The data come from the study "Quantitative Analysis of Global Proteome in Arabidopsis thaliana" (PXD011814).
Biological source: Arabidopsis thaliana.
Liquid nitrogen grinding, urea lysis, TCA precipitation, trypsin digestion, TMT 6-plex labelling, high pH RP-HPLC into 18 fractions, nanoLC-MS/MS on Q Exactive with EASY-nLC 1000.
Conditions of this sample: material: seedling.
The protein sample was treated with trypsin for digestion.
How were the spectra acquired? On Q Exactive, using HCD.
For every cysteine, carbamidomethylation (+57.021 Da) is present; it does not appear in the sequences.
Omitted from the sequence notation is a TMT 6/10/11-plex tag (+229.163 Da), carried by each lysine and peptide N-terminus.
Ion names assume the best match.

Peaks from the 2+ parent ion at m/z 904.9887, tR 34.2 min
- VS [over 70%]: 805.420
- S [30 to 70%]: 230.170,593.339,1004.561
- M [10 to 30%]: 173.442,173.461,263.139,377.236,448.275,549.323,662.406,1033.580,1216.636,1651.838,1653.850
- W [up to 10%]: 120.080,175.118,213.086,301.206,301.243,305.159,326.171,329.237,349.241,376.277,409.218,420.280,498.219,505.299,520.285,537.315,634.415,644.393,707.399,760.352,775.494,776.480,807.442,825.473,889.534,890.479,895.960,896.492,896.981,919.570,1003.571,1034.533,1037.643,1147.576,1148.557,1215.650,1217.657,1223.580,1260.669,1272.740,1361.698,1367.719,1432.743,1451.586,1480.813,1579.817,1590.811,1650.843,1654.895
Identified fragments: y1 +R (175.12); y3 +SF (409.22); y5 +LA (593.34); y7 +PD (805.42); y10 +LND (1147.58); y11 +I (1260.67); y12 +T (1361.70); y13 +A (1432.74); b1 +F (377.24); b2 +A (448.28); b3 +T (549.32); b4 +I (662.41); b5 +L (775.49); b6 +N (889.53); b7 +D (1004.56); b9 +PD (1216.64); y2-NH3 (305.16); b4-H2O (644.39); a1 (349.24); a2 (420.28); a4 (634.42); DP internal (213.09); PDL internal (326.17); F immonium (120.08); intact tag (230.17)
Proposed peptide: FATILNDPDLASFR (confident)
Formula: C80[13C]4H130N19[15N]O24
Theoretical neutral mass: 1807.9671 Da
Error: -2.4 ppm
Share of listed intensity explained: 63%
Observed mass: 1807.963 Da
Stretches of unproven order: P8-D9, L10-A11, S12-F13
Looks chimeric with: VLGEFDLVGIPPAPR/2 at m/z 905.03, with y5 (537.32); b6 (890.48); y9 (919.57); b7 (1003.57); b10 (1272.74); y14 (1480.81)